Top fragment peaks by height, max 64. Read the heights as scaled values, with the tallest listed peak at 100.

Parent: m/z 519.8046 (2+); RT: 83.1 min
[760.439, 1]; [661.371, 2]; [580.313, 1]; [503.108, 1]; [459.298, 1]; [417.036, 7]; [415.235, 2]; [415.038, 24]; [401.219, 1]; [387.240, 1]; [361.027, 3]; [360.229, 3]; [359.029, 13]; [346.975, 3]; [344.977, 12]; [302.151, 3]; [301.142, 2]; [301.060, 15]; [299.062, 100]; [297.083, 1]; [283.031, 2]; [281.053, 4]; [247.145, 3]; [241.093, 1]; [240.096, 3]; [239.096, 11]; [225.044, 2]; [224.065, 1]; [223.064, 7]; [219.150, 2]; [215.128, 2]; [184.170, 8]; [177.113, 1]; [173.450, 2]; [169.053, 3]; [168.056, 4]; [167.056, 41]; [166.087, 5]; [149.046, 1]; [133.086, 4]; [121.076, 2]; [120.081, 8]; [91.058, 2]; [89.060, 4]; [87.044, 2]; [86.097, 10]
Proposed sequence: VFIVPGFIF [70%]
Labelled peaks:
  86.097 imm L/I
  120.081 imm F
  166.087 y1
  219.150 a2
  247.145 b2
  360.229 b3
  459.298 b4
  580.313 y5
  760.439 b7

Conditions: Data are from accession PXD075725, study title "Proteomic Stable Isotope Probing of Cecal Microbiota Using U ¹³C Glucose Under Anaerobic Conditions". Conditions of this sample: organism: mouse cecal microbiota; treatment: 100% U-13C glucose labelling; medium: deoxygenated M9 medium with 0.3 g/L sodium thioglycolate; setting: anaerobic incubation. The digesting enzyme was trypsin. Acquired on Orbitrap Fusion Lumos with HCD.